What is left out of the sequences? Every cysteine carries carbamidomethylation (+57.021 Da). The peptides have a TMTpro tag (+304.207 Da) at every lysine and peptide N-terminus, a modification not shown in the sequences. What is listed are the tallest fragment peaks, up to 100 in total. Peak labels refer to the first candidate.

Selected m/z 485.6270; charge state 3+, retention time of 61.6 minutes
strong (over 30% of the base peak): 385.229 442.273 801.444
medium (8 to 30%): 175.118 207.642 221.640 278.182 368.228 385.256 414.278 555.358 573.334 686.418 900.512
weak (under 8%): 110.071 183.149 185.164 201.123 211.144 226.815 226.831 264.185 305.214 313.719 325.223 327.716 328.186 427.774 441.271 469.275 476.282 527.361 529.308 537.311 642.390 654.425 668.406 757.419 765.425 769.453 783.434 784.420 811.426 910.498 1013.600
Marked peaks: 110.071 = imm H, 175.118 = y1, 183.149 = internal-PL-CO, 201.123 = internal-LS, 211.144 = internal-PL, 221.640 = b1^2, 278.182 = b2^2, 305.214 = cleaved tag, 327.716 = b3^2, 328.186 = internal-LVD, 368.228 = y3-NH3, 385.229 = b4^2, 385.256 = y3, 414.278 = a1, 441.271 = internal-LVDL, 442.273 = b1, 469.275 = y4-NH3, 476.282 = b6-H2O^2, 527.361 = a2, 555.358 = b2, 573.334 = y5, 654.425 = b3, 668.406 = y6-H2O, 686.418 = y6, 769.453 = b4, 783.434 = y7-H2O, 784.420 = y7-NH3, 801.444 = y7, 900.512 = y8, 1013.600 = y9
Putative peptide: HLVDLSTPLR [99%]
Modifications: only the fixed ones; From protein: Uncharacterized protein (Bd2386, Q6MKK2); Residues: 211-220; Measured neutral mass: 1453.859 Da; Stretches of unproven order: S6-T7, P8-L9

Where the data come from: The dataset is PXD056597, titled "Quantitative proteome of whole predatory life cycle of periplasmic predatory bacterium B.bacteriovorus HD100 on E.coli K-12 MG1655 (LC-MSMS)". The sample originates from Bdellovibrio bacteriovorus HD100. Experimental condition: strain: HD100 and K-12 MG1655; material: cell pellet; genotype: wild type; medium: Ca/HEPES buffer. Enzyme: trypsin. The mass spectrometer used for acquisition was Orbitrap Fusion Lumos.